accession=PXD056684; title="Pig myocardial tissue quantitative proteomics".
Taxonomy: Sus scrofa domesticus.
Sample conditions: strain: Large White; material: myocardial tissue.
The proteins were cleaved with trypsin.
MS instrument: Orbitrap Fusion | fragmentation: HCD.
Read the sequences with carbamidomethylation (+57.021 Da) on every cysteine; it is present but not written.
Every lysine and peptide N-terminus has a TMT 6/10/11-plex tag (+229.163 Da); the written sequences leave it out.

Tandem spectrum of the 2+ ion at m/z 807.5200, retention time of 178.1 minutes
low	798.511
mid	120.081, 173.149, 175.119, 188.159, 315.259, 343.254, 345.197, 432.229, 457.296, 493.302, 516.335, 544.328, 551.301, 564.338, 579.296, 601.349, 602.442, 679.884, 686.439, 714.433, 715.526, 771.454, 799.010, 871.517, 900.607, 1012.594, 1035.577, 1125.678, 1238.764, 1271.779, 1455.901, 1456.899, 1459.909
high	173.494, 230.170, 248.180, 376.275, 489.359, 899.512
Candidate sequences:
  LNSGLGQLILK (99%)
Formula: C68[13C]8H134N16[15N]2O19; Monoisotopic mass: 1613.0282 Da; Explained intensity: 75%; Bond coverage: 10 of 10; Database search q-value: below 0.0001
Fragment assignments: 376.275 = y1; 489.359 = y2; 602.442 = y3; 715.526 = y4; 900.607 = y6; 1271.779 = y10; 343.254 = b1; 457.296 = b2; 544.328 = b3; 601.349 = b4; 714.433 = b5; 771.454 = b6; 899.512 = b7; 1012.594 = b8; 1125.678 = b9; 1238.764 = b10; 315.259 = a1; 516.335 = a3; 686.439 = a5; 871.517 = a7; 798.511 = precursor-H2O++; 799.010 = precursor-NH3++; 230.170 = whole tag